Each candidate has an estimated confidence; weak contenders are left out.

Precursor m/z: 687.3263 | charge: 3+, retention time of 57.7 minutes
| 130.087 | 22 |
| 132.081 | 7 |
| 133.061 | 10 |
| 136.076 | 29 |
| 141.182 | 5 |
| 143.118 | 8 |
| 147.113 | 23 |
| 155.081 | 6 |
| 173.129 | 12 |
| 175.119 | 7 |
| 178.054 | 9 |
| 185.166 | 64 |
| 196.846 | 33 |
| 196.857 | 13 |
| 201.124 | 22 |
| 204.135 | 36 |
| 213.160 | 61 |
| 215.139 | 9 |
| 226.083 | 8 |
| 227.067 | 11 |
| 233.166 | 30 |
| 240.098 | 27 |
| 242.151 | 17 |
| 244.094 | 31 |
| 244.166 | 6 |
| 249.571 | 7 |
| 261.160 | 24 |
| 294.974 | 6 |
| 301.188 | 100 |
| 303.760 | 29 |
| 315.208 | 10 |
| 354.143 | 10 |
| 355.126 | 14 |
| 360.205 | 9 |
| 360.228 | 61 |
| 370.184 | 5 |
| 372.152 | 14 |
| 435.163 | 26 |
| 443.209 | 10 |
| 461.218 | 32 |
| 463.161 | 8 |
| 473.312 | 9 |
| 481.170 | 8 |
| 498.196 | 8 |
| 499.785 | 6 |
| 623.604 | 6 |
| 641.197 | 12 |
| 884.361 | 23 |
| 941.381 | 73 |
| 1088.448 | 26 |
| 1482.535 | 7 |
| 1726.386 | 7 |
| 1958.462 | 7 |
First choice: VLFLQQDQFGGN[Ammonia-loss]GPDC[Carbamidomethyl]PGK
Assignment confidence: 70%
Not ruled out: something else (prob. 30%)
Identified fragments: y3 = 301.188, y10 = 941.381, a2 = 185.166, b3 = 360.228, b2 = 213.160, y2 = 204.135, y4 = 461.218, internal QD = 244.094, internal LF-28 = 233.166, y11 = 1088.448, internal LF = 261.160, y1 = 147.113, y9 = 884.361, y1-17 = 130.087, internal LQ = 242.151, internal QQD = 372.152, y4-18 = 443.209, b4 = 473.312, internal GP = 155.081

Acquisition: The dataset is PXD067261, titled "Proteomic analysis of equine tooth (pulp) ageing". The sample was prepared from Equus caballus. The sample: material: dental pulp of cheek tooth; extract: guanidine hydrochloride extract. The proteins underwent trypsin digestion. MS/MS acquired on Q Exactive HF.